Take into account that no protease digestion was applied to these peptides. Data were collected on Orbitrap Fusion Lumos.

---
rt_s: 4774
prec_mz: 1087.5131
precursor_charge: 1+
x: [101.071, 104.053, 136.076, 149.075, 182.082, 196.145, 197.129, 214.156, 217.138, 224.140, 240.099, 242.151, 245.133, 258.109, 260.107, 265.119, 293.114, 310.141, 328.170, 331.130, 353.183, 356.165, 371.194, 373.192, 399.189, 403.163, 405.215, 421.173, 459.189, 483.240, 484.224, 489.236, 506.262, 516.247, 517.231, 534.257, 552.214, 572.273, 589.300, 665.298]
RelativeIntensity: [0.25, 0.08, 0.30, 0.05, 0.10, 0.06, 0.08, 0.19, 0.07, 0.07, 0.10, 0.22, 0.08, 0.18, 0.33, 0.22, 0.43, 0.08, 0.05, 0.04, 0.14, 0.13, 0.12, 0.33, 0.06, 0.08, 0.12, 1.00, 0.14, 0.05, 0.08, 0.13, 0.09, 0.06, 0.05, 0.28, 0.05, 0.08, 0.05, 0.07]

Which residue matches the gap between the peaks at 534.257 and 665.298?
The gap amounts to 131.041; the matching residue is methionine (M) at residue mass 131.040.

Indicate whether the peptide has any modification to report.
Modifications to report: none.

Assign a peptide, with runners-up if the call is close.
YEQLMQLY (very strong)

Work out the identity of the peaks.
Imm-Q 101.071, Imm-M 104.053, Imm-Y 136.076, y1 182.082, QL-CO internal 214.156, LM-CO internal 217.138, EQ-H2O internal 240.099, QL internal 242.151, LM internal 245.133, EQ internal 258.109, MQ internal 260.107, a2 265.119, b2 293.114, EQL-H2O internal 353.183, EQL internal 371.194, QLM internal 373.192, y3-H2O 405.215, b3 421.173, a4 506.262, b4-H2O 516.247, b4-NH3 517.231, b4 534.257, b5 665.298

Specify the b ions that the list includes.
b2, b3, b4 and b5.

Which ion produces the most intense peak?
m/z 421.173 is labelled b3, which refers to the first 3 residues (YEQ), charge 1+.

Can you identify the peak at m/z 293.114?
The peak at m/z 293.114 is the ion b2, which here means the first 2 residues (YE), charge 1+.